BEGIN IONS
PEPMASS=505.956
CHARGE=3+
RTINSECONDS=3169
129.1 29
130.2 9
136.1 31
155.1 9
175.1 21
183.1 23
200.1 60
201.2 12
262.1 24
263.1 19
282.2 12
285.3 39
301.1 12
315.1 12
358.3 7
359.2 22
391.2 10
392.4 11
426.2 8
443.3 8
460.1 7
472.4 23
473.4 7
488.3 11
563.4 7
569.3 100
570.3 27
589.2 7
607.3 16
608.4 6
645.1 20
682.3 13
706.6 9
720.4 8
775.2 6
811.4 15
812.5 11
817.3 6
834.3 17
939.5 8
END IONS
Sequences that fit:
1. NLYADKEIPLALR: 99%
Calculated mass: 1514.8457 Da; Share of listed intensity explained: 61%; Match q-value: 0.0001; Order not shown by the fragments: N1-L2, A4-D5, A11-L12
Identified fragments: 136.1: Y immonium, 175.1: y1, 200.1: a2, 285.3: y5++, 359.2: y3, 391.2: b3, 472.4: y4, 473.4: y4 M+1, 563.4: y10++, 569.3: y5, 570.3: y5 M+1, 645.1: y11++, 682.3: y6, 811.4: y7, 817.3: b7-NH3, 834.3: b7, 939.5: y8

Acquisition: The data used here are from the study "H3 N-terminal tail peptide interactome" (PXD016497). The sample was prepared from Xenopus laevis. Recorded for this sample: material: egg extract; extract: biotinylated H3.3 N-terminal tail peptide pull-down, streptavidin beads. Protein digestion was performed with trypsin. The fragmentation method was HCD, and the measurements were made on Orbitrap Fusion. Low-resolution MS/MS; allow 0.5 m/z on fragment masses.